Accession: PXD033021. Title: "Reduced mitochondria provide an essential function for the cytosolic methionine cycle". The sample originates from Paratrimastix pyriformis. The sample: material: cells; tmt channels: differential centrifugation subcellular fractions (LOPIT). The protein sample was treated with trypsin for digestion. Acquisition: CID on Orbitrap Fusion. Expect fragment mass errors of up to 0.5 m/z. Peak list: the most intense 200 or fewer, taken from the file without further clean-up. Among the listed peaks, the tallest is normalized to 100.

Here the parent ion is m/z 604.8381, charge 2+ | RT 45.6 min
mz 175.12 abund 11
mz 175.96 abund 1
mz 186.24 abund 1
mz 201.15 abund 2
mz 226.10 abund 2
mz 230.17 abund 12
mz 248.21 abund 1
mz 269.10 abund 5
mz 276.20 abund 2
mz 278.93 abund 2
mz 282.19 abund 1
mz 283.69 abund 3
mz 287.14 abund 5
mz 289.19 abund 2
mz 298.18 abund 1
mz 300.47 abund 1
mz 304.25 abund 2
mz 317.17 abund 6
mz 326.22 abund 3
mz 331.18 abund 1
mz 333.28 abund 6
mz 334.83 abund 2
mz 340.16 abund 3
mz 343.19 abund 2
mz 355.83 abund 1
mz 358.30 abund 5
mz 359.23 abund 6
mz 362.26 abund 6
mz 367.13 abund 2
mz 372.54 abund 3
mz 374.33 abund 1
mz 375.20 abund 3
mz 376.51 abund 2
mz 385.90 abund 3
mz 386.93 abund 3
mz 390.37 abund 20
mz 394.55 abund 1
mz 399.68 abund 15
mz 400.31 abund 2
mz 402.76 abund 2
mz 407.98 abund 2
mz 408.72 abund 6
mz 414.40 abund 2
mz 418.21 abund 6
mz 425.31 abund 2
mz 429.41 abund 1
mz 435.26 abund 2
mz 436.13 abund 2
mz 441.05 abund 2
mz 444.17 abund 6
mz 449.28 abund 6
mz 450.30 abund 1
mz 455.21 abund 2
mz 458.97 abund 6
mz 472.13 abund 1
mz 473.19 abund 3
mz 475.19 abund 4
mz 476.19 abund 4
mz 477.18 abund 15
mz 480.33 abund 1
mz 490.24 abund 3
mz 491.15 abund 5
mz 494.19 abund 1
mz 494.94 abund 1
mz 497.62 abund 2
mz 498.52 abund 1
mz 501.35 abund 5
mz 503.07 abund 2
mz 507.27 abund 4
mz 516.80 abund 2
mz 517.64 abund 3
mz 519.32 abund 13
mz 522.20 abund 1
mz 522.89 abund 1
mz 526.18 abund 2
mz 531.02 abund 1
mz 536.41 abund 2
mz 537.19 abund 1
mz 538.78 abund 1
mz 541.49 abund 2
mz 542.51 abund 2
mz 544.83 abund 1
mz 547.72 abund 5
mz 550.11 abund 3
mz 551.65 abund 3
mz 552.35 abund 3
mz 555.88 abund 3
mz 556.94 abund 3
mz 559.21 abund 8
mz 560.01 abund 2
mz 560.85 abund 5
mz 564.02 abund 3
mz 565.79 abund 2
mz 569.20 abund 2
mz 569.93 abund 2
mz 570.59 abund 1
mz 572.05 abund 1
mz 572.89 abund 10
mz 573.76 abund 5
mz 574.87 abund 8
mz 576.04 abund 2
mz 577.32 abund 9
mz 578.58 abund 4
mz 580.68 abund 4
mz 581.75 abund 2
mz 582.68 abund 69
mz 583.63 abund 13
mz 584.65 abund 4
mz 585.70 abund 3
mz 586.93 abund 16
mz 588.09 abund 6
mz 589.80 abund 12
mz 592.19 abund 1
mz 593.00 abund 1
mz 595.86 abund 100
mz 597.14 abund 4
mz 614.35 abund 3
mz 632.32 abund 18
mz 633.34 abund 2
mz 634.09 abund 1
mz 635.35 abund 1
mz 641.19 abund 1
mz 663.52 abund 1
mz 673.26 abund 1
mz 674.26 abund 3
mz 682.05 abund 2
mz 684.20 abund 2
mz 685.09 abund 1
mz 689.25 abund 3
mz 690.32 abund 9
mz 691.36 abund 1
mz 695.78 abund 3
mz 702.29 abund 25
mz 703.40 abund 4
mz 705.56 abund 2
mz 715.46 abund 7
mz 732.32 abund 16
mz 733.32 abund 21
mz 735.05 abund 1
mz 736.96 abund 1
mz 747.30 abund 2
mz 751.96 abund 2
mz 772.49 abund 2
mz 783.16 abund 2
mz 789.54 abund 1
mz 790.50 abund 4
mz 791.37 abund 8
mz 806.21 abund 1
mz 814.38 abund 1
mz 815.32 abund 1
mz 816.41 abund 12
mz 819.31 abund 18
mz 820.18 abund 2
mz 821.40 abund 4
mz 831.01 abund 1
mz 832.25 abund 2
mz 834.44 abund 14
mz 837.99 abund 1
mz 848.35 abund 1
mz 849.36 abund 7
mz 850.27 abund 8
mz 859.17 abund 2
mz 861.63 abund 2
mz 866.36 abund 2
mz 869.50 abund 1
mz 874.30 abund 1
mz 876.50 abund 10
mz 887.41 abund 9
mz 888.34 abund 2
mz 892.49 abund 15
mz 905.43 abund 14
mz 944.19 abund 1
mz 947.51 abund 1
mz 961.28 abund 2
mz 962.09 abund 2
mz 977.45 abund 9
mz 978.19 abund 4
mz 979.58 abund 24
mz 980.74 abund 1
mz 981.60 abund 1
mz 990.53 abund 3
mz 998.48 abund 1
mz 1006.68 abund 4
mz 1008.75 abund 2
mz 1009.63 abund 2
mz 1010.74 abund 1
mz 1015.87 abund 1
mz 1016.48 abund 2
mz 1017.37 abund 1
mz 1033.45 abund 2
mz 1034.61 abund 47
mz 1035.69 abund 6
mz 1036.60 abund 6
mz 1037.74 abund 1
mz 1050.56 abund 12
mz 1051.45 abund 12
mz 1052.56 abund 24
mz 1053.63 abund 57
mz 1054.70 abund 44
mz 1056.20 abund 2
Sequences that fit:
* [TMT6plex]-STTITTAER (99%)
Modified residues: a TMT 6/10/11-plex tag on the N-terminus | Formula: C47[13C]4H90N13[15N]O19 | Monoisotopic mass: 1207.6611 Da | Matched intensity: 33% | Backbone bonds with an ion: 8 of 8 | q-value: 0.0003 | From protein: DNA polymerase epsilon catalytic subunit (PAPYR_5193, A0ABQ8UNM0) | Position in protein: 1709-1717 | Organism: Paratrimastix pyriformis | Measured neutral mass: 1207.662 Da
Peak identities: 175.12 is y1, 287.14 is y2-NH3, 304.25 is y2, 317.17 is b1, 375.20 is y3, 390.37 is a2, 418.21 is b2, 476.19 is y4, 501.35 is b3-H2O, 519.32 is b3, 559.21 is y5-H2O, 577.32 is y5, 595.86 is prec-H2O(2+), 614.35 is b4-H2O, 632.32 is b4, 633.34 is b4 M+1, 690.32 is y6, 691.36 is y6 M+1, 715.46 is b5-H2O, 733.32 is b5, 791.37 is y7, 816.41 is b6-H2O, 834.44 is b6, 887.41 is b7-H2O, 888.34 is b7-H2O M+1, 892.49 is y8, 905.43 is b7, 1016.48 is b8-H2O, 1017.37 is b8-H2O M+1, 1034.61 is b8, 1035.69 is b8 M+1